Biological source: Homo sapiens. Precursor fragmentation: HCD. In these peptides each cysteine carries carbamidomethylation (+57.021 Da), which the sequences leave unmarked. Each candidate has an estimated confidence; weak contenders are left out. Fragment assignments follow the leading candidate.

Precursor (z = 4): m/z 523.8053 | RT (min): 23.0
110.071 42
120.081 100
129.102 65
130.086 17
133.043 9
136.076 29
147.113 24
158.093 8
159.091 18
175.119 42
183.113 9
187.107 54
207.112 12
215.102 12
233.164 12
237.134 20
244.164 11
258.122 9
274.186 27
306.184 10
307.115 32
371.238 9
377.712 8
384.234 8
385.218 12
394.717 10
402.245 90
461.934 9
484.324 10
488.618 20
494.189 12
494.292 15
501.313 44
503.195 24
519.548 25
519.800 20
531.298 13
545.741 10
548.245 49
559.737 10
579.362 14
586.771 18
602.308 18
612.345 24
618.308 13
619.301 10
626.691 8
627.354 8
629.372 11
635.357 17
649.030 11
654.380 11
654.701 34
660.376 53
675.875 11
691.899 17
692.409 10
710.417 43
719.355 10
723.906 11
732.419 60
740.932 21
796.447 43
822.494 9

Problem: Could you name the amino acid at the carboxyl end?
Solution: Residue: arginine (R).

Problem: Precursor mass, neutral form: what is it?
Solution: Mass (neutral) 2091.192 Da, computed as (m/z − 1.00728) × 4.

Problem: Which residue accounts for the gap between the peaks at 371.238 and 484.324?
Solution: The match is leucine or isoleucine (L/I): gap 113.086, residue mass 113.084.

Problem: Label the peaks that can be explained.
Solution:
175.119 → y1
274.186 → y2
402.245 → y3
501.313 → y4
629.372 → y5
635.357 → y11^2+
691.899 → y12^2+
626.691 → y16^3+
660.376 → y17^3+
371.238 → b3
484.324 → b4
710.417 → b6
732.419 → b13^2+
488.618 → b13^3+
796.447 → b14^2+
531.298 → b14^3+
158.093 → y1-17
384.234 → y3-18
385.218 → y3-17
612.345 → y5-17
692.409 → b6-18
723.906 → b13-17^2+
519.548 → prec-17^4+
519.800 → prec-17^4+ isotope

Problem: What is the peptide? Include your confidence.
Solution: ITRLPELKRPSGDQVQVR
Posterior probability: 99%

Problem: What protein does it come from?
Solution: Glutamyl aminopeptidase (ENPEP, Q07075), residues 141 to 158.

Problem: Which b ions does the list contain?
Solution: b3, b4, b6, b13 and b14.

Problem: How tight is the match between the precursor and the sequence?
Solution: m/z (calc) = 523.8051; error = +0.4 ppm.